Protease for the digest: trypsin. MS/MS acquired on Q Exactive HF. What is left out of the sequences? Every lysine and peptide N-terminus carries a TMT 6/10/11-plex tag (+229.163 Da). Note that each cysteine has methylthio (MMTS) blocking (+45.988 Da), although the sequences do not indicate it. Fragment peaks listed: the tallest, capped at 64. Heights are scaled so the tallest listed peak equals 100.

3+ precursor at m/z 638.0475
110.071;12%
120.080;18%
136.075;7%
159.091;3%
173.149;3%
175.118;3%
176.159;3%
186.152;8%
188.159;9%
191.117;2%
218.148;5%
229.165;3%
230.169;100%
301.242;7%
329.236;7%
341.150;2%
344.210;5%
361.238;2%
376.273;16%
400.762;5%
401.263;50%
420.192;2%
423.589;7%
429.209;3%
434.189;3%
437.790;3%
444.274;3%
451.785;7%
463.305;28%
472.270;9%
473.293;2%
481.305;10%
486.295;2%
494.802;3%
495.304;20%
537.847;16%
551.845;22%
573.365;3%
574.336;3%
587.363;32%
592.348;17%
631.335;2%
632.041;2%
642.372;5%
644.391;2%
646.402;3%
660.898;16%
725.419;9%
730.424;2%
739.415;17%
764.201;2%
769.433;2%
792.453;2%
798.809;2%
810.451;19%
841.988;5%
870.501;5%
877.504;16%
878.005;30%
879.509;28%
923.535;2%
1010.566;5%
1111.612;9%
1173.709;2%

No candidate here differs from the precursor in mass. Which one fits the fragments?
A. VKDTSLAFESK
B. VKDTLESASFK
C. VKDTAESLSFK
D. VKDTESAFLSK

VKDTSLAFESK, choice A. b and y ions with a match: 18 for A, 7 for B, 7 for C and 9 for D.

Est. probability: 0.99
Ion assignments: 230.169 tag ion, 401.263 b3²⁺, 587.363 b7²⁺, 463.305 y2, 551.845 b6²⁺, 495.304 b5²⁺, 810.451 y5, 120.080 immonium F, 739.415 y4, 592.348 y3, 376.273 y1, 660.898 b8²⁺, 725.419 b9²⁺, 1111.612 y8, 329.236 b1, 301.242 a1, 451.785 b4²⁺, 1010.566 y7, 574.336 y3-H2O, 1173.709 b7, 632.041 parent-H2O³⁺, 923.535 y6, 486.295 b5-H2O²⁺, 792.453 y10²⁺, 473.293 internal KD